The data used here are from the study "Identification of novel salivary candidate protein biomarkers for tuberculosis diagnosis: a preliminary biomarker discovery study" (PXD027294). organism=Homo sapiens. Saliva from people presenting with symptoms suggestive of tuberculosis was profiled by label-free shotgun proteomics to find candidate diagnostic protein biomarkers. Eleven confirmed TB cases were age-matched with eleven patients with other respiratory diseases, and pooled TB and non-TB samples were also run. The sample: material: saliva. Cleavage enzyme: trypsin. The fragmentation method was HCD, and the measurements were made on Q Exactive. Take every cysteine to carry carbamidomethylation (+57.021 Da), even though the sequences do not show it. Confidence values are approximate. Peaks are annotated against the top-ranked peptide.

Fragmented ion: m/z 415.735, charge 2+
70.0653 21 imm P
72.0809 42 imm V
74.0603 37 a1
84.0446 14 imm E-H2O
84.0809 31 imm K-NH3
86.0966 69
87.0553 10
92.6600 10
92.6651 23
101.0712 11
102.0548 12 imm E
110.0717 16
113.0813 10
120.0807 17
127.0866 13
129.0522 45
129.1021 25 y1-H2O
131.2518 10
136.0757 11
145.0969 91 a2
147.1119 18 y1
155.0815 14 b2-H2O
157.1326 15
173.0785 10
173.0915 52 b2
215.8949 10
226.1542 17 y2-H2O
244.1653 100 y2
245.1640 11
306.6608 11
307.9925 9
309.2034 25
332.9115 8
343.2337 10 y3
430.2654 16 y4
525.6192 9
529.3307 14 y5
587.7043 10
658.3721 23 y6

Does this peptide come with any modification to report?
Nope.

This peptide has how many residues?
Its length is 8 residues.

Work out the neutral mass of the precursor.
Neutral mass = 2 × (m/z − 1.00728) = 829.455 Da.

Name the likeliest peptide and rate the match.
TAEVSVPK 99%

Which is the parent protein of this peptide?
Leukotriene A-4 hydrolase (LTA4H, P09960), residues 158 to 165.

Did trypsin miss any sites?
None present.